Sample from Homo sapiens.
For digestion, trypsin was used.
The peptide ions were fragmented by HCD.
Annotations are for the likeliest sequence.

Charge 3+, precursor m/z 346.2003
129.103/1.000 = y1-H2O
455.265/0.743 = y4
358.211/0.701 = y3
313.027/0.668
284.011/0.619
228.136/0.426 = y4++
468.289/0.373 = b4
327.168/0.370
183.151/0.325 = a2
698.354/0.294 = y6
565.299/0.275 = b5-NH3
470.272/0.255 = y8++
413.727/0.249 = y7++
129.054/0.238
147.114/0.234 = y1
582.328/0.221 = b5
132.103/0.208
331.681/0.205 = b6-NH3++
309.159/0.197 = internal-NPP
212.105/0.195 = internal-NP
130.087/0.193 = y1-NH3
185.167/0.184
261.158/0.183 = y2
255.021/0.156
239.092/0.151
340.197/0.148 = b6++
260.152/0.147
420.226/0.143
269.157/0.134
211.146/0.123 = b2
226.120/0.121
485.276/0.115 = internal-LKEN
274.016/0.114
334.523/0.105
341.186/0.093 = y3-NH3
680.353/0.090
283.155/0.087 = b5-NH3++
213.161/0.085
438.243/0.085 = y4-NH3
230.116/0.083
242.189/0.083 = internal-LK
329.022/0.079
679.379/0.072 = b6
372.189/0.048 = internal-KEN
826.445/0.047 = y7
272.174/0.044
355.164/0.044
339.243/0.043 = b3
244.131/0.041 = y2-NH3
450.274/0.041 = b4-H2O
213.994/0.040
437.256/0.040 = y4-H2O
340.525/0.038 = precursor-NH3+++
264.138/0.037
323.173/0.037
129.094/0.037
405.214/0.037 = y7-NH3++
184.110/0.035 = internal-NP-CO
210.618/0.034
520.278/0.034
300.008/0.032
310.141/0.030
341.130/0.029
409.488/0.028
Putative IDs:
1) PLKENPPNK, secure
Monoisotopic mass: 1035.5713 Da
Matched intensity: 64%
Cleavages seen: 8 of 8